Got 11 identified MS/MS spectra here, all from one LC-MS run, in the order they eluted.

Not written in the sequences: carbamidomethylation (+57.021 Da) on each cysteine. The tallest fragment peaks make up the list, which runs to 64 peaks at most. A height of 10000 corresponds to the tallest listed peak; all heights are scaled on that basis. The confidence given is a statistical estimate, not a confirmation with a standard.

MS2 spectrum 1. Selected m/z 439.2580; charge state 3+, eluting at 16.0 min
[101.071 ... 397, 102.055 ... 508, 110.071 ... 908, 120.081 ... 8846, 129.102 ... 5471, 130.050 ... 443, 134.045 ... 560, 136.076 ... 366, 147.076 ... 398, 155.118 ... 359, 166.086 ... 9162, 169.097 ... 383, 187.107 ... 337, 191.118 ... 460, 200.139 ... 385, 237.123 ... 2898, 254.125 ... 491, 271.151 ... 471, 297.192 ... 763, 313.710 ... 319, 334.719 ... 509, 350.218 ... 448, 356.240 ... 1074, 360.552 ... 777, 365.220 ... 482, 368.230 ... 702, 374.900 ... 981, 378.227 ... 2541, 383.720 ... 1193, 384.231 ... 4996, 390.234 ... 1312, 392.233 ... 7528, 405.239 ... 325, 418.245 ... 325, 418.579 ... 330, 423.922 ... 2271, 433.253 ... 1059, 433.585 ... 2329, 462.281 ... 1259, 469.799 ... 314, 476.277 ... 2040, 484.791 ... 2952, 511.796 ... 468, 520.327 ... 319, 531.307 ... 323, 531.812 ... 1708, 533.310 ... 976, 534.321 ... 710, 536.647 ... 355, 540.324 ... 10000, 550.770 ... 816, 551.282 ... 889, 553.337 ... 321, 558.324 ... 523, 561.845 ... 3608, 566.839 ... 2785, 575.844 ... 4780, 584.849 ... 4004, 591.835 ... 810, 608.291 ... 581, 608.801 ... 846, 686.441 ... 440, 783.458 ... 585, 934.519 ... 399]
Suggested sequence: NRIKRDPAKAF - confident, 99%
Molecular formula: C58H98N20O15
Calculated monoisotopic mass: 1314.7521 Da
Precursor mass error: +0.1 ppm
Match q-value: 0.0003
Species: Homo sapiens
Stretches of unproven order: N1-R2, K4-R5, P7-A8
Matched peaks:
* 120.081 = imm. F
* 166.086 = y1
* 169.097 = internal-PA
* 200.139 = internal-AK
* 237.123 = y2
* 254.125 = b2-NH3
* 271.151 = b2
* 297.192 = internal-PAK
* 334.719 = b5++
* 356.240 = a3
* 365.220 = y3
* 368.230 = internal-PAKA
* 383.720 = b6-NH3++
* 384.231 = b3
* 392.233 = b6++
* 418.245 = y4-H2O
* 433.253 = precursor-H2O+++
* 433.585 = precursor-NH3+++
* 476.277 = b8++
* 531.812 = b9-NH3++
* 533.310 = y5
* 540.324 = b9++
* 566.839 = b10-H2O++
* 575.844 = b10++
* 783.458 = b6
* 934.519 = b8-NH3

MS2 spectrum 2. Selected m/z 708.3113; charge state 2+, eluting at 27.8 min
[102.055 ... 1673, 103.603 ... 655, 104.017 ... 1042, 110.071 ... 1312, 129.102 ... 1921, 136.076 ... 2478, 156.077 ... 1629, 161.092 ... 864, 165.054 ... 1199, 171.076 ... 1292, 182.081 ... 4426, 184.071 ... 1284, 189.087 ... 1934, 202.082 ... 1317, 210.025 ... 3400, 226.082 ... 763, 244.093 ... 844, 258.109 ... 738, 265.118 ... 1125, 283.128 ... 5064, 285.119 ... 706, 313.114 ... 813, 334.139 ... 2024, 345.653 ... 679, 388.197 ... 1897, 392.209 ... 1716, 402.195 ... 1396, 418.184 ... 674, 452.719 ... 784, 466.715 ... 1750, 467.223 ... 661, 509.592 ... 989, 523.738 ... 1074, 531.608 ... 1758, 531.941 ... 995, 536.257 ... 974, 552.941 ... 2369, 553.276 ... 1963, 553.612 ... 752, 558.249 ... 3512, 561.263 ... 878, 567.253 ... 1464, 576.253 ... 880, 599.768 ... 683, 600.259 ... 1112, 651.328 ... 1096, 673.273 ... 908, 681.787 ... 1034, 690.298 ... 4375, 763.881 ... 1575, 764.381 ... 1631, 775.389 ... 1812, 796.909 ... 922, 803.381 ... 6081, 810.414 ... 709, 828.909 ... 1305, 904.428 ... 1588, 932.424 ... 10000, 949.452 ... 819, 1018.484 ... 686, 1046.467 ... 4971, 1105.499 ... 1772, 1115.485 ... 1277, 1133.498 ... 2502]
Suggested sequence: CTRASNLENSTY - confident, 99%
Molecular formula: C56H90N18O23S
Calculated monoisotopic mass: 1414.6147 Da
Precursor mass error: -4.7 ppm
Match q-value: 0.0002
Species: Homo sapiens
Stretches of unproven order: C1-R3, A4-S5
Matched peaks:
* 102.055 = imm. E
* 136.076 = imm. Y
* 161.092 = internal-ST-CO
* 171.076 = internal-ST-H2O
* 182.081 = y1
* 184.071 = internal-SN-H2O
* 189.087 = internal-ST
* 202.082 = internal-SN
* 226.082 = internal-EN-H2O
* 244.093 = internal-EN
* 265.118 = y2-H2O
* 283.128 = y2
* 345.653 = b6++
* 402.195 = b7++
* 418.184 = b3
* 466.715 = b8++
* 523.738 = b9++
* 558.249 = b5-H2O
* 567.253 = b10++
* 576.253 = b5
* 673.273 = b6-NH3
* 690.298 = b6
* 775.389 = a7
* 803.381 = b7
* 904.428 = a8
* 932.424 = b8
* 1046.467 = b9
* 1105.499 = a10
* 1115.485 = b10-H2O
* 1133.498 = b10

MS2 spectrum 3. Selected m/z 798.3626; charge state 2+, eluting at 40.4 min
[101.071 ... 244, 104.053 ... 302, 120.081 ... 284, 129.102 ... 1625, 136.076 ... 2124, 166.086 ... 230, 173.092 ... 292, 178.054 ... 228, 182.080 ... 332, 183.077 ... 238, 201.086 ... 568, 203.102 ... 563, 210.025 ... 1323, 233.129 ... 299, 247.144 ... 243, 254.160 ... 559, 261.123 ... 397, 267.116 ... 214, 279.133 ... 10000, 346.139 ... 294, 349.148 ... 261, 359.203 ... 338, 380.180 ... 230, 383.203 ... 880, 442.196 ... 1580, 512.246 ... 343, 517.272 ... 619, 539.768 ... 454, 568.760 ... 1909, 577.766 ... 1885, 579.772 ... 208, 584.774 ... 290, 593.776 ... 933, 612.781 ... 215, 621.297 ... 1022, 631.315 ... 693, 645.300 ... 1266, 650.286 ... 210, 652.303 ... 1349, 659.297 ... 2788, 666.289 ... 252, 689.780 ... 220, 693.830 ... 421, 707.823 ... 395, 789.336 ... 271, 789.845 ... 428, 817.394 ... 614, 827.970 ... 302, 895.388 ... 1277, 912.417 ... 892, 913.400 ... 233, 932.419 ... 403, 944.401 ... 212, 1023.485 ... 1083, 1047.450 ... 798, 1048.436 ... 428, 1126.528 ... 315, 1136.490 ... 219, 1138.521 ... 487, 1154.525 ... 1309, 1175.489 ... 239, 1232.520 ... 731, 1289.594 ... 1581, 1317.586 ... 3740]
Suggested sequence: RPEPGDGGEKMYPY - confident, 99%
Molecular formula: C70H102N18O23S
Calculated monoisotopic mass: 1594.7086 Da
Precursor mass error: +1.3 ppm
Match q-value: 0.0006
Species: Homo sapiens
Stretches of unproven order: R1-P2, P4-D6, G7-E9
Matched peaks:
* 104.053 = imm. M
* 136.076 = imm. Y
* 182.080 = y1
* 254.160 = b2
* 261.123 = y2-H2O
* 279.133 = y2
* 383.203 = b3
* 442.196 = y3
* 512.246 = b10++
* 568.760 = b11-H2O++
* 577.766 = b11++
* 650.286 = b12-H2O++
* 652.303 = b6
* 659.297 = b12++
* 707.823 = b13++
* 789.845 = precursor-NH3++
* 895.388 = b9
* 1023.485 = b10
* 1126.528 = a11
* 1154.525 = b11
* 1289.594 = a12
* 1317.586 = b12

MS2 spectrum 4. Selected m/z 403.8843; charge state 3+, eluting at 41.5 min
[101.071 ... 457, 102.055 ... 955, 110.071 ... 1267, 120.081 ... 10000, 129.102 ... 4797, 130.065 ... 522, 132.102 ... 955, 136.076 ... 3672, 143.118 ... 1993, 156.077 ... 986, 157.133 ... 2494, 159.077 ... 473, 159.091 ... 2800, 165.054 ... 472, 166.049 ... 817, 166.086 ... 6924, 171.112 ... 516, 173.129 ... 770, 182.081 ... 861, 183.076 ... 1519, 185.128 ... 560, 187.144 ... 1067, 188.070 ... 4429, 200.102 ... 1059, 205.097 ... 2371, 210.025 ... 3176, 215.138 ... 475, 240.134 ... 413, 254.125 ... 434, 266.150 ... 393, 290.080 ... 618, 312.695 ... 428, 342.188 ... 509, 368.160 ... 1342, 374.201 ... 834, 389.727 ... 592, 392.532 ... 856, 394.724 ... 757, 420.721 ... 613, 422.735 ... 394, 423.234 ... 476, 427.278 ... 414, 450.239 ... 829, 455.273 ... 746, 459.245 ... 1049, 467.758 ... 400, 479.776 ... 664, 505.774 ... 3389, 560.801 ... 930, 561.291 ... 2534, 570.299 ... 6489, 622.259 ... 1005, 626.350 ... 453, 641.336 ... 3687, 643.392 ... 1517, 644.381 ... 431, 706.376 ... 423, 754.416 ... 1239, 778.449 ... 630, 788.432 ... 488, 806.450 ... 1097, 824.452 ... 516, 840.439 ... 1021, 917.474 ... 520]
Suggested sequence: AQGISRTKYW - probable, 90%
Molecular formula: C55H84N16O15
Calculated monoisotopic mass: 1208.6302 Da
Precursor mass error: +0.7 ppm
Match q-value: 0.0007
Species: Homo sapiens
Stretches of unproven order: A1-Q2, G3-I4, S5-K8
Matched peaks:
* 101.071 = imm. Q
* 136.076 = imm. Y
* 159.091 = imm. W
* 183.076 = b2-NH3
* 200.102 = b2
* 205.097 = y1
* 368.160 = y2
* 420.721 = y6++
* 505.774 = y8++
* 560.801 = y9-H2O++
* 561.291 = y9-NH3++
* 840.439 = y6

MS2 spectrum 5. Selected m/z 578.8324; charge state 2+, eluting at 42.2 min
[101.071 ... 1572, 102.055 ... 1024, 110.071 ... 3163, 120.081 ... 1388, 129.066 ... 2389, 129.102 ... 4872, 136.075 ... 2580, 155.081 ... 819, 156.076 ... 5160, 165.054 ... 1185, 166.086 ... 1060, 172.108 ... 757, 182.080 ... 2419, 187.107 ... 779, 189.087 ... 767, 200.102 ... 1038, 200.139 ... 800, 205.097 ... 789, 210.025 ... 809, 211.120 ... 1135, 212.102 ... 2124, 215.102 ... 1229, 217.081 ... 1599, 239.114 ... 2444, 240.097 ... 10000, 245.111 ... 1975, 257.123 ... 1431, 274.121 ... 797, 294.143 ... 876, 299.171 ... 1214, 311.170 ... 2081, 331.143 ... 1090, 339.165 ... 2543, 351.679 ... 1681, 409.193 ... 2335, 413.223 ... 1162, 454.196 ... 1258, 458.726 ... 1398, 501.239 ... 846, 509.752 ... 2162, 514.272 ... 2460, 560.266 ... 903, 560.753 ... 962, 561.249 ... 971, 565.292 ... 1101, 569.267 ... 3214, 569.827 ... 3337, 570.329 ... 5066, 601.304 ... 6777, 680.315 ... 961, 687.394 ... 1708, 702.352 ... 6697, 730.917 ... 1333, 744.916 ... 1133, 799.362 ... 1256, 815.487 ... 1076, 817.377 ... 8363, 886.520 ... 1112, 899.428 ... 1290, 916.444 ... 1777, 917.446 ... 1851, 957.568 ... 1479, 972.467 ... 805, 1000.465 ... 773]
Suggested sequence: QAAAKNIRVW - probable, 90%
Molecular formula: C52H85N17O13
Calculated monoisotopic mass: 1155.6513 Da
Precursor mass error: -0.9 ppm
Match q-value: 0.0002
Species: Homo sapiens
Stretches of unproven order: Q1-A2, N6-V9
Matched peaks:
* 101.071 = a1
* 172.108 = a2
* 200.102 = b2
* 205.097 = y1
* 569.827 = precursor-H2O++
* 687.394 = y5
* 815.487 = y6
* 886.520 = y7
* 957.568 = y8

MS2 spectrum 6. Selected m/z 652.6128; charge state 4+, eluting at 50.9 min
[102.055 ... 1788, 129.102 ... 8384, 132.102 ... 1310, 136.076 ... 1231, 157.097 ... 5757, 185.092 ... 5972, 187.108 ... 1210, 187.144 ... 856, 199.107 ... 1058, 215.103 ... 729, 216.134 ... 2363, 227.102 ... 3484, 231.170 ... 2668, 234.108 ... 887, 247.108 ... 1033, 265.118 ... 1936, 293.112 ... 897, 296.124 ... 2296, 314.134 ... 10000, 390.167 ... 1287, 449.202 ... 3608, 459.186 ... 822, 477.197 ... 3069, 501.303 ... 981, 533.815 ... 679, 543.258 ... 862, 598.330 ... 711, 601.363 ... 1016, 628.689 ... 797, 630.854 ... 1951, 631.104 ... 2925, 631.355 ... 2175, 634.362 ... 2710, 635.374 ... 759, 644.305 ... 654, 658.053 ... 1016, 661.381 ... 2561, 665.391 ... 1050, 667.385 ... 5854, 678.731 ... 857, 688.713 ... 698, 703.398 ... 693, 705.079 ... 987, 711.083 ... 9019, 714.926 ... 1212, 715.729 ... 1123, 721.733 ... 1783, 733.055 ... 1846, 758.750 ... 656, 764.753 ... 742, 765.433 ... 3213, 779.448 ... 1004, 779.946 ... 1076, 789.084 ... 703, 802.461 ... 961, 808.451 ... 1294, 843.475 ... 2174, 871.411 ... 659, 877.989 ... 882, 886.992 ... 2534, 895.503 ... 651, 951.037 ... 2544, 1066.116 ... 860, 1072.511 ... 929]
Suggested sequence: SPEYPGPSHRIKKTVQVEQSKVL - probable, 90%
Molecular formula: C116H191N33O35
Calculated monoisotopic mass: 2606.4180 Da
Precursor mass error: +1.6 ppm
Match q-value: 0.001
Species: Homo sapiens
Stretches of unproven order: G6-Q16, E18-K21
Matched peaks:
* 102.055 = imm. E
* 132.102 = y1
* 136.076 = imm. Y
* 157.097 = a2
* 185.092 = b2
* 231.170 = y2
* 296.124 = b3-H2O
* 314.134 = b3
* 390.167 = internal-PEY
* 449.202 = a4
* 459.186 = b4-H2O
* 477.197 = b4
* 630.854 = y22++++
* 631.104 = y22++++ M+1
* 631.355 = y22++++ M+2
* 678.731 = y18+++
* 703.398 = y6
* 711.083 = y19+++
* 765.433 = y20+++
* 802.461 = y7
* 808.451 = y21+++
* 1066.116 = y19++

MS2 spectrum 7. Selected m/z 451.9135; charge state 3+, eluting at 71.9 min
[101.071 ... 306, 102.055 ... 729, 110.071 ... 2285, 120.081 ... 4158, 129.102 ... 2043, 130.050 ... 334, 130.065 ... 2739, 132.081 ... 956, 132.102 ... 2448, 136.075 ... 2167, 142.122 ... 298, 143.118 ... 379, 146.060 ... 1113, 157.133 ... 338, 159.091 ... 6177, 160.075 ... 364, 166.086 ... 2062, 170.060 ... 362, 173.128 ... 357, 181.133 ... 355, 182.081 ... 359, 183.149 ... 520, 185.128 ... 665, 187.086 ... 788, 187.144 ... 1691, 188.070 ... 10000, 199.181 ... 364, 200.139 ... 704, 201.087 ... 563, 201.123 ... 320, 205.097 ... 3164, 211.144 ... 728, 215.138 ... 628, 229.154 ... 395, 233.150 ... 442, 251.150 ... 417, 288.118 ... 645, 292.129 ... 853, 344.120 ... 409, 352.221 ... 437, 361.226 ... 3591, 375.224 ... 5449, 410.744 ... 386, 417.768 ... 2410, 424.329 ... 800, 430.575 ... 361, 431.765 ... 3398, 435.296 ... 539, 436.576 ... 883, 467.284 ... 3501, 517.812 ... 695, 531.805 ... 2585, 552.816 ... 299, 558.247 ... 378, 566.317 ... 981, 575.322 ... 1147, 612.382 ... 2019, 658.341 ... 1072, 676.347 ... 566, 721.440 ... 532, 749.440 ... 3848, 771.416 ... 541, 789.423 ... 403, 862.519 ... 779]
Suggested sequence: LTRLQHLAESW - confident, 99%
Molecular formula: C61H96N18O17
Calculated monoisotopic mass: 1352.7201 Da
Precursor mass error: -1.0 ppm
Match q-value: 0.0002
Species: Homo sapiens
Stretches of unproven order: L1-T2, R3-Q5
Matched peaks:
* 101.071 = imm. Q
* 102.055 = imm. E
* 110.071 = imm. H
* 157.133 = internal-LA-CO
* 159.091 = imm. W
* 185.128 = internal-LA
* 187.086 = y1-H2O
* 187.144 = a2
* 201.087 = internal-AE
* 205.097 = y1
* 215.138 = b2
* 251.150 = internal-HL
* 288.118 = internal-AES
* 292.129 = y2
* 375.224 = b6++
* 431.765 = b7++
* 467.284 = b8++
* 531.805 = b9++
* 566.317 = b10-H2O++
* 575.322 = b10++
* 612.382 = b5
* 721.440 = a6
* 749.440 = b6
* 862.519 = b7

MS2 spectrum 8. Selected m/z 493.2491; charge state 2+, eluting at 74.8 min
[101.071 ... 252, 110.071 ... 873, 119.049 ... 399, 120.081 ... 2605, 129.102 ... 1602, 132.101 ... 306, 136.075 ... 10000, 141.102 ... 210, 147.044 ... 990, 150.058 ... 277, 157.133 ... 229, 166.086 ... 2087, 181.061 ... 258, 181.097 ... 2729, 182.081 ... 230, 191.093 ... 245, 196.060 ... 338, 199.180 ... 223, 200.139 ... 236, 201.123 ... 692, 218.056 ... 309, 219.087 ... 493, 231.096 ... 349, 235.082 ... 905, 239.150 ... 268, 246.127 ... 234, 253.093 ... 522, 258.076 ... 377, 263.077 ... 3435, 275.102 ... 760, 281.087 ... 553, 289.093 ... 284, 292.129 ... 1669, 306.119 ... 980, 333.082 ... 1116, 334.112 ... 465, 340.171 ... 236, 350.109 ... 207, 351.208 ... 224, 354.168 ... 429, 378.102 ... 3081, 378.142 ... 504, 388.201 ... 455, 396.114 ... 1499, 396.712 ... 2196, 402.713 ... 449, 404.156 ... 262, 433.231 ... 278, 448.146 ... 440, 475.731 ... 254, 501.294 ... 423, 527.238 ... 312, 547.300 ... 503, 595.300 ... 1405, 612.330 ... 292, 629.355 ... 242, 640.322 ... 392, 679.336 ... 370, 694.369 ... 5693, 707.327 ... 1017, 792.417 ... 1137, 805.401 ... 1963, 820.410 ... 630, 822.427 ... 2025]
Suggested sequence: YQVRCLF - confident, 99%
Molecular formula: C45H68N12O11S
Calculated monoisotopic mass: 984.4851 Da
Precursor mass error: -1.5 ppm
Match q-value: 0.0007
Species: Homo sapiens
Stretches of unproven order: none
Matched peaks:
* 101.071 = imm. Q
* 120.081 = imm. F
* 136.075 = imm. Y
* 166.086 = y1
* 275.102 = b2-NH3
* 292.129 = b2
* 354.168 = b5++
* 547.300 = b4
* 595.300 = y4
* 679.336 = a5
* 694.369 = y5
* 707.327 = b5
* 792.417 = a6
* 805.401 = y6-NH3
* 820.410 = b6
* 822.427 = y6

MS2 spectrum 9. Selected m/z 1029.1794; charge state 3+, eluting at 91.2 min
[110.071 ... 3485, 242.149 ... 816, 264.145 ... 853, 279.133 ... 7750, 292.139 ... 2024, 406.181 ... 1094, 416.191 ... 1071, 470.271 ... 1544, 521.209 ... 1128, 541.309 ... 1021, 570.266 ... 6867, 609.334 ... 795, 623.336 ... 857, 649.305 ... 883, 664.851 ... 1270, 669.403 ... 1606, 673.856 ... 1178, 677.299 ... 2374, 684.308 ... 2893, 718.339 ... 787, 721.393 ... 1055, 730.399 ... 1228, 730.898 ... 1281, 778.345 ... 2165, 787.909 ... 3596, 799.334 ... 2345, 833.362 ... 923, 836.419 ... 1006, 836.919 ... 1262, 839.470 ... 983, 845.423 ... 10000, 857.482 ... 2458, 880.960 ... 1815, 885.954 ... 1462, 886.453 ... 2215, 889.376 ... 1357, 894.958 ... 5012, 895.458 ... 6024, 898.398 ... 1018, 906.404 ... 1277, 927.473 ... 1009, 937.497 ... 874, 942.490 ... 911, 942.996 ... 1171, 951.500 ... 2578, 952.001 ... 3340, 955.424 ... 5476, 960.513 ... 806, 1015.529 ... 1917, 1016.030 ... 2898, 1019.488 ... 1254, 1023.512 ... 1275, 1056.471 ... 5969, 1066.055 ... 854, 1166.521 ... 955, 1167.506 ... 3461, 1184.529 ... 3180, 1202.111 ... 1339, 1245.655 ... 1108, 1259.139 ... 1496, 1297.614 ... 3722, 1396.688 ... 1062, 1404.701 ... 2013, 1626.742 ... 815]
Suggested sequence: AELRAKSTPSGFTLDDVIQTGVDNPGHPY - confident, 99%
Molecular formula: C135H209N37O46
Calculated monoisotopic mass: 3084.5152 Da
Precursor mass error: +0.4 ppm
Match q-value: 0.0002
Species: Homo sapiens
Stretches of unproven order: A1-R4, S7-T8, P9-F12, P25-G26, P28-Y29
Matched peaks:
* 110.071 = imm. H
* 242.149 = internal-IQ
* 279.133 = y2
* 292.139 = internal-PGH
* 406.181 = internal-NPGH
* 416.191 = y3
* 470.271 = b4
* 541.309 = b5
* 570.266 = y5
* 623.336 = b12++
* 649.305 = y12++
* 664.851 = b13-H2O++
* 669.403 = b6
* 673.856 = b13++
* 684.308 = y6
* 721.393 = b14-H2O++
* 730.399 = b14++
* 730.898 = b14++ M+1
* 787.909 = b15++
* 799.334 = y7
* 836.419 = b16-H2O++
* 836.919 = b16-H2O++ M+1
* 839.470 = b8-H2O
* 845.423 = b16++
* 857.482 = b8
* 885.954 = b17-H2O++
* 886.453 = b17-NH3++
* 894.958 = b17++
* 895.458 = b17++ M+1
* 898.398 = y8
* 942.490 = b18-H2O++
* 942.996 = b18-H2O++ M+1
* 951.500 = b18++
* 952.001 = b18++ M+1
* 955.424 = y9
* 1015.529 = b19++
* 1016.030 = b19++ M+1
* 1056.471 = y10
* 1066.055 = b20++
* 1166.521 = y11-H2O
* 1167.506 = y11-NH3
* 1184.529 = y11
* 1245.655 = b12
* 1297.614 = y12
* 1396.688 = y13
* 1626.742 = y15

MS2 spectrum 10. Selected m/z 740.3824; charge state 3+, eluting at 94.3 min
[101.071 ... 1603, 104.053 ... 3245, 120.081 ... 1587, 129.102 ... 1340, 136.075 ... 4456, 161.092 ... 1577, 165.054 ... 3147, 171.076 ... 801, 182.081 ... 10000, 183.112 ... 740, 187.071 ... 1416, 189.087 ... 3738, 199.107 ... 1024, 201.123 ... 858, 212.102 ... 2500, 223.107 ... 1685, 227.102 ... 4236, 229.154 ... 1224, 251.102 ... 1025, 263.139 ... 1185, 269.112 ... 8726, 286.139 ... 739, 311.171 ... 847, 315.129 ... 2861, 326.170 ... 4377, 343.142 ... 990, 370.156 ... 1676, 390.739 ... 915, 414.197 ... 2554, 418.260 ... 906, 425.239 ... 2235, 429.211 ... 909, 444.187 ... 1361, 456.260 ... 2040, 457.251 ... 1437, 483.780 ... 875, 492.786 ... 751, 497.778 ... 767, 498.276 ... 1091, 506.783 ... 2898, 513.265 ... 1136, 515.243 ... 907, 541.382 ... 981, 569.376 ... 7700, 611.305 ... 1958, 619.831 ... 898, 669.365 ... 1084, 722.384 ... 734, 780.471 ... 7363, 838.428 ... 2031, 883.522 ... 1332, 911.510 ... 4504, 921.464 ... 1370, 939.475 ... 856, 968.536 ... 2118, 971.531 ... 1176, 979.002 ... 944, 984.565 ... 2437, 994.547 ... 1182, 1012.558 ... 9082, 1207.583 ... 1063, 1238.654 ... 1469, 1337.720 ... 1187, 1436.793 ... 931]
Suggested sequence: SIRLVPNMTPEVVGEQVTSY - confident, 99%
Molecular formula: C97H159N25O32S
Calculated monoisotopic mass: 2218.1304 Da
Precursor mass error: -2.3 ppm
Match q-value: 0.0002
Species: Homo sapiens
Stretches of unproven order: S1-I2, R3-V5, P6-N7, P10-E11, G14-V17
Matched peaks:
* 101.071 = imm. Q
* 104.053 = imm. M
* 136.075 = imm. Y
* 161.092 = internal-TS-CO
* 171.076 = internal-TS-H2O
* 182.081 = y1
* 183.112 = b2-H2O
* 187.071 = internal-GE
* 189.087 = internal-TS
* 199.107 = internal-TP
* 201.123 = b2
* 212.102 = internal-PN
* 227.102 = internal-PE
* 251.102 = y2-H2O
* 269.112 = y2
* 286.139 = internal-VGE
* 311.171 = internal-VPN
* 315.129 = internal-GEQ
* 326.170 = internal-PEV
* 343.142 = internal-PNM
* 370.156 = y3
* 390.739 = b7++
* 414.197 = internal-VGEQ
* 425.239 = internal-PEVV
* 456.260 = b8++
* 497.778 = b9-H2O++
* 506.783 = b9++
* 541.382 = a5
* 569.376 = b5
* 611.305 = internal-PEVVGE
* 619.831 = b11++
* 669.365 = b12++
* 780.471 = b7
* 883.522 = a8
* 911.510 = b8
* 984.565 = a9
* 994.547 = b9-H2O
* 1012.558 = b9
* 1207.583 = y11
* 1238.654 = b11
* 1337.720 = b12
* 1436.793 = b13

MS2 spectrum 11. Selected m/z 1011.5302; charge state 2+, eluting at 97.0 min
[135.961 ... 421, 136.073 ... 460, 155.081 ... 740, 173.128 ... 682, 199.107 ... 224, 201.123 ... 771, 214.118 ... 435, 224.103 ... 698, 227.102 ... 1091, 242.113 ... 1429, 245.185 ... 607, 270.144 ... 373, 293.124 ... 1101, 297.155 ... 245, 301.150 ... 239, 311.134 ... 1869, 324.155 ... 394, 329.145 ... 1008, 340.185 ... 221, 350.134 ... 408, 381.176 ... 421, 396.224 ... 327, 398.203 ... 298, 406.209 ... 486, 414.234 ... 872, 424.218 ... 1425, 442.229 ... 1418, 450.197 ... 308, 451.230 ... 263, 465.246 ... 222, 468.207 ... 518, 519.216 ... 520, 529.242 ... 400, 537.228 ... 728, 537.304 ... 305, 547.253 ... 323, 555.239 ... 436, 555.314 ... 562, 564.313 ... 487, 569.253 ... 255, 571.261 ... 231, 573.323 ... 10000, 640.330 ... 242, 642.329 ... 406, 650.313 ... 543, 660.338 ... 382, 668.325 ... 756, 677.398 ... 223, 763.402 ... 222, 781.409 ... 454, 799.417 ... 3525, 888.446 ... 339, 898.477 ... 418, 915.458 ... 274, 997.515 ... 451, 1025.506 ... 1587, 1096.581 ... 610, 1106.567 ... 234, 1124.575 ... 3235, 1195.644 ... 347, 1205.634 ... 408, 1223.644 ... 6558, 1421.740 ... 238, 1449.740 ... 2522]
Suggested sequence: VGGTTMIIDHVVPEPGSSLL - probable, 90%
Molecular formula: C89H148N22O29S
Calculated monoisotopic mass: 2021.0503 Da
Precursor mass error: -2.2 ppm
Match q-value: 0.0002
Species: Homo sapiens
Stretches of unproven order: V1-G3, T4-M6, I8-D9, P13-E14, P15-S18
Matched peaks:
* 155.081 = internal-PG
* 173.128 = internal-SL-CO
* 199.107 = internal-PE-CO
* 201.123 = internal-SL
* 214.118 = b3
* 224.103 = internal-PGS-H2O
* 227.102 = internal-PE
* 242.113 = internal-PGS
* 245.185 = y2
* 297.155 = b4-H2O
* 324.155 = internal-PEP
* 329.145 = internal-PGSS
* 381.176 = internal-PEPG
* 398.203 = b5-H2O
* 442.229 = internal-PGSSL
* 451.230 = internal-DHVV
* 465.246 = internal-IDHV
* 468.207 = internal-PEPGS
* 529.242 = b6-H2O
* 547.253 = b6
* 555.239 = internal-PEPGSS
* 555.314 = y6-H2O
* 573.323 = y6
* 642.329 = b7-H2O
* 660.338 = b7
* 781.409 = y8-H2O
* 799.417 = y8
* 888.446 = b9
* 997.515 = a10
* 1025.506 = b10
* 1096.581 = a11
* 1106.567 = b11-H2O
* 1124.575 = b11
* 1195.644 = a12
* 1205.634 = b12-H2O
* 1223.644 = b12
* 1421.740 = a14
* 1449.740 = b14

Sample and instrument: The sample comes from Homo sapiens. The sample: material: prefrontal cortex, sarkosyl-insoluble filament extract; clinical group: FTLD-TDP type C; extract: sarkosyl-insoluble, chymotrypsin digest; fraction: 1. For digestion, chymotrypsin was used. Fragment spectra were generated by HCD and measured on Q Exactive Plus.